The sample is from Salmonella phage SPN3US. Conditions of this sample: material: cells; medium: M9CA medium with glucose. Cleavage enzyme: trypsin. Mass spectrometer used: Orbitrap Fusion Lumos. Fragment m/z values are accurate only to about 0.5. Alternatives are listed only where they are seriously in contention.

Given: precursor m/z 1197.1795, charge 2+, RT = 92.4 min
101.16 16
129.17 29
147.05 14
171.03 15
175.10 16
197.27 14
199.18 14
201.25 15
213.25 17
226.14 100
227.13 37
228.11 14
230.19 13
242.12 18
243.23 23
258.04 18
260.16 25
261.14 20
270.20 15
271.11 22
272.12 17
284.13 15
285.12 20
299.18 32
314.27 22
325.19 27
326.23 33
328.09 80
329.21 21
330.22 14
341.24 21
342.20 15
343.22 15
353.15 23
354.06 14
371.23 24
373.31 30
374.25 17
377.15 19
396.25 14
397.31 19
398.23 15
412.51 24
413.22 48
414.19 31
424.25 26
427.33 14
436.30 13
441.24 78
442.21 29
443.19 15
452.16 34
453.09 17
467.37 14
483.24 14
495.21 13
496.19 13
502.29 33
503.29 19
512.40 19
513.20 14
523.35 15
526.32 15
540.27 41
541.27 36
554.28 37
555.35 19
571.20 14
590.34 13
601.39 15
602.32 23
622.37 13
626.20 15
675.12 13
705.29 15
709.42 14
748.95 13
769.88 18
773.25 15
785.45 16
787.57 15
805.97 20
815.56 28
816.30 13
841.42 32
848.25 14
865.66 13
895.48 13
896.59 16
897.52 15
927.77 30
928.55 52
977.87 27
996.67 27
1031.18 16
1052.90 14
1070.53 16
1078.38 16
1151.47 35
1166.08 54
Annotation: 147.05: y1 +K, 260.16: y2 +L, 373.31: y3 +L, 502.29: y4 +E, 601.39: y5 +V, 785.45: y7 +AL, 271.11: b3 +AAQ, 328.09: b4 +G, 441.24: b5 +I, 540.27: b6 +V, 242.12: y2-H2O, 424.25: b5-NH3, 523.35: b6-NH3, 413.22: a5, 442.21: b5 13C
Proposed sequence: AAQGIVPKPLDATQM[+15.9949]AALVELLK, probability 99%
PTMs: oxidation on M15; Precursor error: +1.9 ppm; Intensity explained: 22%; Backbone bonds with an ion: 10 of 22; Measured neutral mass: 2392.344 Da; Order taken from the database: A1-Q3, P7-A16, A17-L18